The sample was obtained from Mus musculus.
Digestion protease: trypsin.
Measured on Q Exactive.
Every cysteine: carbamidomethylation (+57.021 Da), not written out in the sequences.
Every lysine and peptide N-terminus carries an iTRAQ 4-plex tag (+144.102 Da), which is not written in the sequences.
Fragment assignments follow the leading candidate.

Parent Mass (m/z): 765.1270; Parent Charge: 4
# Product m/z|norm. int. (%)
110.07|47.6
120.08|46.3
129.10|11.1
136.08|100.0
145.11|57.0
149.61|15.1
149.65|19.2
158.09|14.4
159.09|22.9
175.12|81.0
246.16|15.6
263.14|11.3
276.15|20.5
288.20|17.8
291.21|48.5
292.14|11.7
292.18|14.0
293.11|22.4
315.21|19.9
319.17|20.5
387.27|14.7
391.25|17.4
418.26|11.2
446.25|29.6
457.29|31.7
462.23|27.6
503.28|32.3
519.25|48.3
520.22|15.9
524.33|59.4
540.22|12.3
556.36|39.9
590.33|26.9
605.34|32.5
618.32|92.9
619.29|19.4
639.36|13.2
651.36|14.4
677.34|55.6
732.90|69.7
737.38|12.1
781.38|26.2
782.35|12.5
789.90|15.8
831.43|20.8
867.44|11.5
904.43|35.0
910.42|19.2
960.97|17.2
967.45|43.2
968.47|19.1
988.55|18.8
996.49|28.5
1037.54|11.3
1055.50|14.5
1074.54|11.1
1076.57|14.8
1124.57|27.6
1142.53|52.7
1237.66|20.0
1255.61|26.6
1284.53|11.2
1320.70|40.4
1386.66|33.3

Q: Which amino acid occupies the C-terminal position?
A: Arginine, written R.

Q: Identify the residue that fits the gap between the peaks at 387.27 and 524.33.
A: Subtraction gives 137.06, which matches the residue mass of histidine (H) (137.06).

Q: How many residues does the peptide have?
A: Peptide length = 27 residues.

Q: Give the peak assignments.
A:
mz,ion
175.12,y1
288.20,y2
387.27,y3
524.33,y4
639.36,y5
789.90,y13++
904.43,y16++
960.97,y17++
996.49,y18++
1074.54,y20++
246.16,b1
462.23,b3
519.25,b4
618.32,b5
781.38,b6
910.42,b7
967.45,b8
158.09,y1-NH3
968.47,b18-NH3++
590.33,a5
263.14,int. VY
293.11,int. YE
110.07,immonium H
120.08,immonium F
136.08,immonium Y
145.11,intact tag

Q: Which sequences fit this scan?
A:
* TTDGVYEGVAIGGDRYPGSTFMDHVLR: 99%

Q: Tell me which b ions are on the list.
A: b1, b3, b4, b5, b6, b7 and b8.